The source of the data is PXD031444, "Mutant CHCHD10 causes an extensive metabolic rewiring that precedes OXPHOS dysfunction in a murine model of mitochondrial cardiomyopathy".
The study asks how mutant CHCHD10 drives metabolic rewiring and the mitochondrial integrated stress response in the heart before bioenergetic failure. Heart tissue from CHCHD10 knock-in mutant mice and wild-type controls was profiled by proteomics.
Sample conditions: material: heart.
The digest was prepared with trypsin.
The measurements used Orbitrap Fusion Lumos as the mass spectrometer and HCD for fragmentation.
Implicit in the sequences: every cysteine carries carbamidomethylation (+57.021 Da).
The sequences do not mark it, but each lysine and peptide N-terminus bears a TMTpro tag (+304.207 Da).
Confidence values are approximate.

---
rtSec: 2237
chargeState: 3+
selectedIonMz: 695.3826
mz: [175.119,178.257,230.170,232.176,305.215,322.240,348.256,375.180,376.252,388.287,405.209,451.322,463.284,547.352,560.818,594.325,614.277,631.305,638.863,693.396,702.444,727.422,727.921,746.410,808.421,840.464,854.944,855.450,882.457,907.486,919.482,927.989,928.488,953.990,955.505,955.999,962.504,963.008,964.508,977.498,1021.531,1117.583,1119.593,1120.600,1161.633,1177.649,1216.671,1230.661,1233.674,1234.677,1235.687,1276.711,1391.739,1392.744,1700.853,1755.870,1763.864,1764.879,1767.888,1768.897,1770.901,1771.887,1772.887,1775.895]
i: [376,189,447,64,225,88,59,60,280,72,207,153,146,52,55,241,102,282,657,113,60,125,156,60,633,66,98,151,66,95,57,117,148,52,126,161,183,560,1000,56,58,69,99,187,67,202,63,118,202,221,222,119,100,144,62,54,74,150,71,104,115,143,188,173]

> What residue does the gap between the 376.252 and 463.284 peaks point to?
Observed difference: 87.032. Matching residue: serine (S). Residue mass: 87.032.

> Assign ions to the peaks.
  175.119 y1
  405.209 y3
  631.305 y5
  560.818 y7^2+
  1177.649 y8
  1276.711 y9
  638.863 y9^2+
  1391.739 y10
  854.944 y13^2+
  376.252 b1
  463.284 b2
  594.325 b3
  693.396 b4
  808.421 b5
  907.486 b6
  964.508 b7
  1021.531 b8
  727.422 b9^2+
  840.464 b11^2+
  955.505 b13^2+
  614.277 y5-NH3
  348.256 a1
  547.352 int. GGK
  305.215 whole tag
  727.921 b9^2+ isotope
  855.450 y13^2+ isotope
  955.999 b13^2+ isotope
  1392.744 y10 isotope

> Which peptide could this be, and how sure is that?
ASMVDVGGKPETER
Conf.: 99%